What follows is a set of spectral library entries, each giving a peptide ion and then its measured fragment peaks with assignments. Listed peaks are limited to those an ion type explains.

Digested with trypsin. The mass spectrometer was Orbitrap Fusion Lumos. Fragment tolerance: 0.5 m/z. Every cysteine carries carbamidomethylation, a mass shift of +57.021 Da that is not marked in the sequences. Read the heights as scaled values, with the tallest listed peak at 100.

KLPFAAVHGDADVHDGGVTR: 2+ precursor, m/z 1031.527
> 458.35 <4> a4
> 486.38 <11> b4
> 489.36 <31> y5
> 600.47 <4> a6
> 604.41 <5> y6
> 628.48 <4> b6
> 668.60 <11> y13²⁺
> 699.58 <6> a7
> 727.56 <8> b7
> 741.43 <7> y7
> 753.56 <4> y15²⁺
> 789.13 <8> y16²⁺
> 836.63 <5> a8
> 840.54 <23> y8
> 847.43 <4> b8-NH3
> 862.76 <3> y17²⁺
> 864.59 <9> b8
> 902.29 <9> y18-H2O²⁺
> 911.27 <100> y18²⁺
> 955.55 <5> y9
> 967.79 <14> y19²⁺
> 1026.56 <19> y10
> 1036.63 <5> b10
> 1141.63 <9> y11
> 1198.60 <56> y12
> 1222.70 <8> b12
> 1317.69 <5> y13-H2O
> 1335.69 <89> y13
> 1434.77 <29> y14
> 1505.76 <26> y15
> 1573.86 <13> b15
> 1576.81 <15> y16
> 1723.86 <9> y17
> 1820.93 <13> y18
Probability correct: 0.99